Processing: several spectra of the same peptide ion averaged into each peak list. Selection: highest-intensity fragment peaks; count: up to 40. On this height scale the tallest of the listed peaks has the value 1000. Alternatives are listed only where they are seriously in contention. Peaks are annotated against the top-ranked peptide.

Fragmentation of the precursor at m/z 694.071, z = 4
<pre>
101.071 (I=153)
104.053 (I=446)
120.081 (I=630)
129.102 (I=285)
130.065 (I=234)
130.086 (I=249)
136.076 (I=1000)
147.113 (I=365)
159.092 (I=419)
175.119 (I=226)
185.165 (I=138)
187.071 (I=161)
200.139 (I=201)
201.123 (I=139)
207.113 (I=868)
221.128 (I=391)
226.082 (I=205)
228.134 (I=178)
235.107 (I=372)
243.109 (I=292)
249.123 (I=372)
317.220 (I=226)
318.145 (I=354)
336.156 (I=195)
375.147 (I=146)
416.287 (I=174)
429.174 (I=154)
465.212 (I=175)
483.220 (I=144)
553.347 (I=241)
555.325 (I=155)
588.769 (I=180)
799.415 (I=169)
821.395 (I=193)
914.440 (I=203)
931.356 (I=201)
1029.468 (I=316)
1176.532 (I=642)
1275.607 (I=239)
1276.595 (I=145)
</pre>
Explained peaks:
101.071,imm. Q
104.053,imm. M
120.081,imm. F
129.102,y1-H2O
130.086,y1-NH3
136.076,imm. Y
147.113,y1
159.092,imm. W
187.071,internal GE
200.139,internal QV-CO
207.113,a2
221.128,internal TF-CO
228.134,internal QV
235.107,b2
249.123,internal TF
317.220,y3
318.145,b3-H2O
336.156,b3
375.147,internal WGM
416.287,y4
465.212,b4-H2O
483.220,b4
553.347,y5
588.769,y10^2+
799.415,y7
821.395,b7-H2O
914.440,y8
1029.468,y9
1176.532,y10
1275.607,y11
1276.595,y11 M+1
Suggested sequence: AYTFIWGMVGEN[+0.9840]QVFDDMDHVAVK
Est. probability: 98%
Mods: deamidation on N12 | Bonds covered: 12 of 23 | Species: Escherichia coli | Order taken from the database: A1-Y2, I5-Q13, M18-D19, A22-V23

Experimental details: The sample analysed here came from Escherichia coli. Peptides were fragmented with HCD.